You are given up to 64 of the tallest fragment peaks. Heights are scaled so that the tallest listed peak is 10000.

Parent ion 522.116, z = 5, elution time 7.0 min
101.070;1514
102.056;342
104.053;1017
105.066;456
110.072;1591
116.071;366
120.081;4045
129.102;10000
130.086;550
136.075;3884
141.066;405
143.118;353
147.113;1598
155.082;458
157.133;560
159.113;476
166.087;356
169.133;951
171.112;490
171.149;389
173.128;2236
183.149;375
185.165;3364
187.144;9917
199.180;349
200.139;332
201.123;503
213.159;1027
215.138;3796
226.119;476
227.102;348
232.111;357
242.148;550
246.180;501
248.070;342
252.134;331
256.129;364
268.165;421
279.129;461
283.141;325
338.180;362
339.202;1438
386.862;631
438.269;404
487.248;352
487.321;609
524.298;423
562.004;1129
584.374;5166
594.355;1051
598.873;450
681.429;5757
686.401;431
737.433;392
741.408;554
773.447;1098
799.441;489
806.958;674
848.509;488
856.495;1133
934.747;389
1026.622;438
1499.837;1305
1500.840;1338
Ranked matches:
1. TLVITDKEKAEKLKQSLPPGLAVK (confidence 90%)
Elemental formula: C118H208N30O35
Calculated mass: 2605.5418 Da
Intensity explained: 52%
Taxon: Mus musculus
Observed mass: 2605.544 Da
Residues the ladder does not order: T1-L2, V3-L17, G20-L21
Identified fragments: 147.113 -> y1, 246.180 -> y2, 159.113 -> y3^2+, 487.321 -> y5, 584.374 -> y6, 681.429 -> y7, 215.138 -> b2, 129.102 -> y1-H2O, 130.086 -> y1-NH3, 187.144 -> a2, 242.148 -> internal GLA, 252.134 -> internal PPG, 268.165 -> internal PGL, 339.202 -> internal PGLA, 438.269 -> internal PGLAV, 101.070 -> Q immonium, 102.056 -> E immonium

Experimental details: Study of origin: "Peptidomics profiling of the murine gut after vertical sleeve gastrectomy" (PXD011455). Derived from Mus musculus. Sample conditions: extract: 80% acetonitrile supernatant, HLB solid phase extraction, reduced and alkylated peptides. Digestion enzyme: none used. The instrument used was Q Exactive.